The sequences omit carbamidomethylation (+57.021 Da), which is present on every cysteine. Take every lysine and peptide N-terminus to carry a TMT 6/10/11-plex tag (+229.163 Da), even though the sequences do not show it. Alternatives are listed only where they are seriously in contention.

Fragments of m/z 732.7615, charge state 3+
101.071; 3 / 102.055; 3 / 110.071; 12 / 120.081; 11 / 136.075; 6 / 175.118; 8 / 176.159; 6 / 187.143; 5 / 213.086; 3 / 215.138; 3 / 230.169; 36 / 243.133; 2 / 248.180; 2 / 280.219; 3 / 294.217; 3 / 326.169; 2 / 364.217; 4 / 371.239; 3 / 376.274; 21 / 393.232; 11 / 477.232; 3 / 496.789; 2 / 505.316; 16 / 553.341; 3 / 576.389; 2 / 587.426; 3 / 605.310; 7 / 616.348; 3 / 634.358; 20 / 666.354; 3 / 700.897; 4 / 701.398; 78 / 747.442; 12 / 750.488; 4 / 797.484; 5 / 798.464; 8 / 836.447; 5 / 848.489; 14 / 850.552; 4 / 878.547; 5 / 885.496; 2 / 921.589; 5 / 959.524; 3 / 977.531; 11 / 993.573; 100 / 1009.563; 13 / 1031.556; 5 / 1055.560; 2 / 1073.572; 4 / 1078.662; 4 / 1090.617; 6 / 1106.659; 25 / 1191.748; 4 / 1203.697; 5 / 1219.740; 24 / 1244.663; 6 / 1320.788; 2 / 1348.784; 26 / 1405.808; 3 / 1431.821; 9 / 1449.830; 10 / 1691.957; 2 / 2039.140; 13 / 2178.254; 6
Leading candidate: KYQDILETLEEK, 99%
PTMs: only the fixed ones | Molecular formula: C91[13C]12H169N18[15N]3O30 | Calculated mass: 2195.2658 Da | Bonds covered: 11 of 11 | Protein: Large ribosomal subunit protein uL13 (NEMVEDRAFT_v1g188032, A7SBZ8) | Residues: 148-159 | Organism: Nematostella vectensis | Peptide ends: one end was not made by the enzyme | Residues the ladder does not order: none
Peak identities:
- 101.07: Q immonium
- 102.06: E immonium
- 136.08: Y immonium
- 187.14: internal TL-CO
- 215.14: internal TL
- 230.17: whole tag
- 243.13: internal LE
- 294.22: b1²⁺
- 376.27: y1
- 505.32: y2
- 587.43: b1
- 616.35: y3-H2O
- 634.36: y3
- 747.44: y4
- 750.49: b2
- 848.49: y5
- 850.55: a3
- 878.55: b3
- 959.52: y6-H2O
- 977.53: y6
- 993.57: b4
- 1078.66: a5
- 1090.62: y7
- 1106.66: b5
- 1191.75: a6
- 1203.70: y8
- 1219.74: b6
- 1320.79: a7
- 1348.78: b7
- 1431.82: b8-H2O
- 1449.83: b8
- 1691.96: b10

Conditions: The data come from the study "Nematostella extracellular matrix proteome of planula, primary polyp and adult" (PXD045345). Biological source: Nematostella vectensis. Sample details: material: decellularized mesoglea (extracellular matrix). Proteins were digested with trypsin. The mass spectrometer was Q Exactive.